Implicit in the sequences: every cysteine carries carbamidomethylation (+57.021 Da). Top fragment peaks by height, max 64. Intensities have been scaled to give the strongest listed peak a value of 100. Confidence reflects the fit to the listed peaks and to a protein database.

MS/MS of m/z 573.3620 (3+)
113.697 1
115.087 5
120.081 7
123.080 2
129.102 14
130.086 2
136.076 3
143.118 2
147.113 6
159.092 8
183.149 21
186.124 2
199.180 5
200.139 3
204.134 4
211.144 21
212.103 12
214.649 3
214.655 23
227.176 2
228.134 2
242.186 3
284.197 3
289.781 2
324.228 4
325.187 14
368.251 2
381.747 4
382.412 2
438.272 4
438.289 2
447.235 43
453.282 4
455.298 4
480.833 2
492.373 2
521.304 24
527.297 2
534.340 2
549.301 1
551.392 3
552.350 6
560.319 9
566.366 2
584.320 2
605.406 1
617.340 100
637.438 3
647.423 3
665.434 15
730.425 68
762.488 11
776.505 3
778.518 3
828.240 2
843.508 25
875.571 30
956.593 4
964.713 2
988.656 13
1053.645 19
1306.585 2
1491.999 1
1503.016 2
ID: LPNIKVPLILGIWGGK
Match confidence: 99%
Other candidates: none found
Calculated monoisotopic mass: 1717.0654 Da; Mass error: -0.7 ppm; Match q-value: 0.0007; Order taken from the database: L1-P2, W13-G14
Annotated peaks: 129.102 y1-H2O, 130.086 y1-NH3, 147.113 y1, 159.092 imm(W), 183.149 a2, 186.124 y2-H2O, 199.180 int LI-CO, 200.139 int NI-CO, 204.134 y2, 211.144 b2, 212.103 int PN, 227.176 int LI, 228.134 int NI, 242.186 int IK, 284.197 int ILG, 324.228 int PLI, 325.187 b3, 381.747 b7²⁺, 438.272 b4, 438.289 b8²⁺, 447.235 y4, 453.282 int PNIK, 455.298 int NIKV, 552.350 int PNIKV, 560.319 y5, 566.366 b5, 617.340 y6, 637.438 a6, 647.423 b6-H2O, 665.434 b6, 730.425 y7, 762.488 b7, 843.508 y8, 875.571 b8, 956.593 y9, 988.656 b9, 1053.645 y10

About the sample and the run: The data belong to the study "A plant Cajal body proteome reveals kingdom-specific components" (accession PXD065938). The sample originates from Nicotiana benthamiana. Experimental condition: material: leaf; extract: streptavidin-enriched biotinylated proteins; treatment: biotin labelling; method: Q Exactive HF, top7; pooled peak list. Enzyme: trypsin. Multiply charged fragments may be listed at their singly charged m/z, since the data were charge-deconvoluted.